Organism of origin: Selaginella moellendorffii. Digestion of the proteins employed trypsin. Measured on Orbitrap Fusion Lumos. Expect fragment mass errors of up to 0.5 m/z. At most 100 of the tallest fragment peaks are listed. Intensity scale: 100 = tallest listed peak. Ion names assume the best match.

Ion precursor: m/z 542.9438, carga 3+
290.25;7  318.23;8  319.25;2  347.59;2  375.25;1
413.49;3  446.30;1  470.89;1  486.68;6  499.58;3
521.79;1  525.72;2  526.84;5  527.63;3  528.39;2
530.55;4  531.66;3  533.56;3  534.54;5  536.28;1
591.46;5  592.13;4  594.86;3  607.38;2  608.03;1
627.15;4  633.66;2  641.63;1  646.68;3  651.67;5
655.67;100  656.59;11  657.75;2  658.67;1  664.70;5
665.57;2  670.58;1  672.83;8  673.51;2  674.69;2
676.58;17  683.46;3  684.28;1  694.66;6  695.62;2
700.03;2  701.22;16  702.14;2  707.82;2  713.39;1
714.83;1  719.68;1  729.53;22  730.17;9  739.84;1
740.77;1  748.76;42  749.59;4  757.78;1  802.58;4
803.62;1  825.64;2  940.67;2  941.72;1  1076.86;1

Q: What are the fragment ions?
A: 694.66 (y6); 413.49 (y7(2+) +M); 940.67 (y8 +D); 591.46 (y10(2+) +LQ); 627.15 (y11(2+) +A); 655.67 (y12(2+) +G); 748.76 (y13(2+) +W); 318.23 (b2 +MW); 802.58 (b7); 676.58 (y6-H2O); 290.25 (a2); 695.62 (y6 iso1); 803.62 (b7 iso1); 941.72 (y8 iso1)

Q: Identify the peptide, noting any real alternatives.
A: MWGALQDMPHLLSK
Match confidence: 99%

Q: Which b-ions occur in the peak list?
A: b2 and b7.

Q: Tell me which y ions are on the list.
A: y6, y7, y8, y10, y11, y12 and y13.

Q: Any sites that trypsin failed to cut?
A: No.

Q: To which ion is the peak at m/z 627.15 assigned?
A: The ion observed at m/z 627.15 is y11(2+). It represents the last 11 residues (ALQDMPHLLSK), charge 2+.